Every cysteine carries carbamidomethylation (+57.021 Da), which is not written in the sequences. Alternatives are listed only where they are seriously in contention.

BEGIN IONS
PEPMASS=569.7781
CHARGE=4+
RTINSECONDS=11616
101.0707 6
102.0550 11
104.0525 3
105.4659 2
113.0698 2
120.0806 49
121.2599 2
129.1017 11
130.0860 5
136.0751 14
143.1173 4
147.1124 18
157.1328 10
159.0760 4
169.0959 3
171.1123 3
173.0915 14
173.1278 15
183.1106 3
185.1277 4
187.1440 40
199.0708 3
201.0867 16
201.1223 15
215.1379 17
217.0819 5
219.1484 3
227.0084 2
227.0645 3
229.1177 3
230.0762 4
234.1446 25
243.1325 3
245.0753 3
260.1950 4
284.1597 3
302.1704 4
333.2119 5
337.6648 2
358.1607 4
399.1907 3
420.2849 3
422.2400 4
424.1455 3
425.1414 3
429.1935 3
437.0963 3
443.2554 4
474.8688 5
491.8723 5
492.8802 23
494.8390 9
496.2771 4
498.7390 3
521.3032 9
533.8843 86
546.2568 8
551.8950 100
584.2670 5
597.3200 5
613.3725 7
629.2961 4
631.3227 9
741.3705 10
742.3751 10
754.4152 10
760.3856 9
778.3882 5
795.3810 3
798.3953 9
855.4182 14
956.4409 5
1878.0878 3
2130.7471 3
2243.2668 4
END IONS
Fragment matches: y1 (147.11); y2 (234.14); y3 (333.21); y4 (496.28); y5 (597.32); y7 (741.37); y8 (798.40); y9 (855.42); b2 (215.14); b3 (302.17); b6 (631.32); b7 (778.39); y1-18 (129.10); y1-17 (130.09); y11-17^2 (498.74); y13-18^2 (584.27); b3-18 (284.16); b7-18 (760.39); a2 (187.14); internal-DGG (230.08); internal-LAED (429.19); immonium E (102.06); immonium F (120.08); immonium Y (136.08)
Leading candidate: TISLTDFLAEDGGTGGGSTYVSK (confidence 0.99)
Modified residues: none; Theoretical neutral mass: 2275.0856 Da; Precursor error: -1.0 ppm; Cleavages seen: 12 of 22; Source protein: Eukaryotic translation initiation factor 4B (EIF4B, P23588); Residues: 14-36; Protein's organism: Homo sapiens; Order not shown by the fragments: T1-I2, L4-D6, L8-T14, G17-S18

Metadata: Source species: Homo sapiens. The sample: material: colorectal tissue, microdissected cells (FFPE); clinical group: normal mucosa. Digestion enzyme: trypsin. The experiment used HCD for fragmentation.